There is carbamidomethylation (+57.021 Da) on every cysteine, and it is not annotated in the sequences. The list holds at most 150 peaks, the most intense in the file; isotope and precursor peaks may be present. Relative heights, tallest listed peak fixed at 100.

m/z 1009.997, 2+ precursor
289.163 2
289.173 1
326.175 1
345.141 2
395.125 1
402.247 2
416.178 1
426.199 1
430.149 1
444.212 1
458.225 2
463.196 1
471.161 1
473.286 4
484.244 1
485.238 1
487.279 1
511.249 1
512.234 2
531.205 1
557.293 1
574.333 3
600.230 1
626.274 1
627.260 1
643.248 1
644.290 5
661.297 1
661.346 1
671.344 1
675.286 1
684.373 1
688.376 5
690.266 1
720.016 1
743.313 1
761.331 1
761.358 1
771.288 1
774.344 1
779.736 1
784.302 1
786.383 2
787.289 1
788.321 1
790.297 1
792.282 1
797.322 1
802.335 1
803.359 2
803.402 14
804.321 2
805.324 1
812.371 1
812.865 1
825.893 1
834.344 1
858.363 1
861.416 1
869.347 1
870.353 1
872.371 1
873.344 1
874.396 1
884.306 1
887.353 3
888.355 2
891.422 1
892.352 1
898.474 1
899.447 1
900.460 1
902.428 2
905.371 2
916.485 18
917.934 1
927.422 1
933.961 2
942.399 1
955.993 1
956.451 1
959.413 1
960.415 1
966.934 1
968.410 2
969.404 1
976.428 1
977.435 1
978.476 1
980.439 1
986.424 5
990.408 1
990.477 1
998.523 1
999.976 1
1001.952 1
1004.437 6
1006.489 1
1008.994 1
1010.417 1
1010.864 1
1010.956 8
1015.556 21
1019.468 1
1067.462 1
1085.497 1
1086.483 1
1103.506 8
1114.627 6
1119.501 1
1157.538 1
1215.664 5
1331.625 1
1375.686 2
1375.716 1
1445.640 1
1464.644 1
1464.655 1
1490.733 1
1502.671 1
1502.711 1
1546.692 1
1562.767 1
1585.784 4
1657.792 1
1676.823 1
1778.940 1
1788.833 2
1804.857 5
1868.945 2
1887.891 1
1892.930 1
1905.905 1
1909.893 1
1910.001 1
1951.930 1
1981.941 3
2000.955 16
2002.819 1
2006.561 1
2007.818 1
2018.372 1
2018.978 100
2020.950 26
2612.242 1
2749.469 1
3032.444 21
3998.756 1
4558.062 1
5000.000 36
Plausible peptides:
* LTENADCTVVLDNTALNR (prob. 99%)
Mods: only the fixed ones; Calculated monoisotopic mass: 2017.9739 Da; Share of listed intensity explained: 55%; Bonds covered: 15 of 17; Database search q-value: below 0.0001
Identified fragments: 289.16 (y2), 326.18 (b3-H2O), 345.14 (internal TEN), 402.25 (y3), 416.18 (internal TENA), 444.21 (internal LDNT), 458.23 (b4), 473.29 (y4), 511.25 (b5-H2O), 512.23 (b5-NH3), 574.33 (y5), 626.27 (b6-H2O), 627.26 (b6-NH3), 644.29 (b6), 671.34 (y6-NH3), 688.38 (y6), 786.38 (y7-NH3), 787.29 (b7-NH3), 803.40 (y7), 804.32 (b7), 805.32 (b7 iso1), 887.35 (b8-H2O), 888.36 (b8-H2O iso1), 898.47 (y8-H2O), 905.37 (b8), 916.49 (y8), 986.42 (b9-H2O), 998.52 (y9-NH3), 1004.44 (b9), 1015.56 (y9), 1085.50 (b10-H2O), 1086.48 (b10-NH3), 1103.51 (b10), 1114.63 (y10), 1215.66 (y11), 1331.63 (b12), 1375.72 (y12), 1490.73 (y13), 1657.79 (y15-H2O), 1804.86 (y16), 1887.89 (y17-H2O), 1905.91 (y17), 2018.98 (p)

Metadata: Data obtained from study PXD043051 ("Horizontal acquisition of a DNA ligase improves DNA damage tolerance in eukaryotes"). Sampled organism(s): Adineta vaga. Conditions of this sample: material: whole animal soluble protein extract. Proteins were cut into peptides with trypsin. Data acquired on timsTOF Pro.